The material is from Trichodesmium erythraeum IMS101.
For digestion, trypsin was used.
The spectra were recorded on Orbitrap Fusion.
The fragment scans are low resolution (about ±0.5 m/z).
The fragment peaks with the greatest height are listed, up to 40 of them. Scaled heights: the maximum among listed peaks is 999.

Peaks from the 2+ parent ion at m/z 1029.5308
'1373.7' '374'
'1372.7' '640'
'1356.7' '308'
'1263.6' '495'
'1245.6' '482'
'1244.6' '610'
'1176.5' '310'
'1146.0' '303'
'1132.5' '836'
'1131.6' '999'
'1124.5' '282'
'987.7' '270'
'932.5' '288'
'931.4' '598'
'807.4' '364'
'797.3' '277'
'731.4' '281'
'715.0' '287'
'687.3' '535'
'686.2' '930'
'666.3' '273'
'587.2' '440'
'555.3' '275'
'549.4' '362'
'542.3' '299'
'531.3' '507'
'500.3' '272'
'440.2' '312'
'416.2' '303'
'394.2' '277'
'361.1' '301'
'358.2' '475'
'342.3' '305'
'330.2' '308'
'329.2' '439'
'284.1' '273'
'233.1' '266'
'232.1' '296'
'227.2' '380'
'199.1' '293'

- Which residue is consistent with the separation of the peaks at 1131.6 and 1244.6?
  Observed 113.0, residue mass 113.1, matched to leucine or isoleucine (L/I).

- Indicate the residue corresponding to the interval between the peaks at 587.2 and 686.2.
  Gap of 99.0 observed, consistent with residue mass 99.1 for valine (V).

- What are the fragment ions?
  232.1: y2, 361.1: y3, 531.3: y5, 731.4: y7, 931.4: y9, 1131.6: y11, 1244.6: y12, 1372.7: y13, 358.2: b3, 587.2: b5, 686.2: b6, 797.3: b7-NH3, 687.3: b6+i, 932.5: y9+i, 1132.5: y11+i, 1245.6: y12+i, 1373.7: y13+i

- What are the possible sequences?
  [Gln->pyro-Glu]-QFVDNVQITVAETVGLEGR
How sure: confident, 99%
Other possibilities: n/a